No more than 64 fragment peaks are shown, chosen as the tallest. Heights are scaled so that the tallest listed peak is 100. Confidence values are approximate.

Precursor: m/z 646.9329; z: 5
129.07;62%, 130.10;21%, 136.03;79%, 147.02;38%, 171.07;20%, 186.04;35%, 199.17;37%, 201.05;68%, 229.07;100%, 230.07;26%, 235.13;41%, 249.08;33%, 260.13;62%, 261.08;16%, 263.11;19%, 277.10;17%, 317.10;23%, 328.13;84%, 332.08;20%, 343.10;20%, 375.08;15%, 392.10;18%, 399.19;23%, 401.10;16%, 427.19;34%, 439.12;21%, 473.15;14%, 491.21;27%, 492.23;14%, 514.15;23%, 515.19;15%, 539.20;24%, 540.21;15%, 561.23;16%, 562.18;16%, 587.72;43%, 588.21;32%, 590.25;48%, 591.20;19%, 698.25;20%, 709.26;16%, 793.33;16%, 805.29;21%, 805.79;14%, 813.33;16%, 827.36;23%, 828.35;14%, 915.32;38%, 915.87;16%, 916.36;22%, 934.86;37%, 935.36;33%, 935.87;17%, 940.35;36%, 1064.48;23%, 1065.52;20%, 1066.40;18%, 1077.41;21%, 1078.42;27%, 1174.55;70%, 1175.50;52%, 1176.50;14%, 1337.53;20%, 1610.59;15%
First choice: VEVVYLGGDSSAGKPFSSIYPHLEHSVDLK
Probability: 0.99
Formula: C147H224N36O46 | Precursor error: -0.4 ppm | Matched intensity: 56% | Protein match: N-acetyl-gamma-glutamyl-phosphate reductase (argC, Q110V5) | Location: 32-61 | Species: Trichodesmium erythraeum | Measured neutral mass: 3229.628 Da
Ions assigned:
129.07 y1-H2O+
136.03 imm. Y
147.02 y1+
201.05 a2+
229.07 b2+
260.13 y2+
328.13 b3+
375.08 y3+
399.19 a4+
427.19 b4+
539.20 y9++
561.23 y5+
587.72 y10++
590.25 b5+
591.20 b5+ iso1
698.25 y6+
709.26 y19+++
813.33 y14++
827.36 y7+
828.35 y7+ iso1
934.86 y16++
940.35 y8+
1077.41 y9+ or b21++
1174.55 y10+
1175.50 y10+ iso1
1337.53 y11+

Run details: The sample derives from Trichodesmium erythraeum IMS101. Experimental condition: strain: IMS101. The proteins were cleaved with trypsin. Instrument | Orbitrap Fusion. Expect fragment mass errors of up to 0.5 m/z.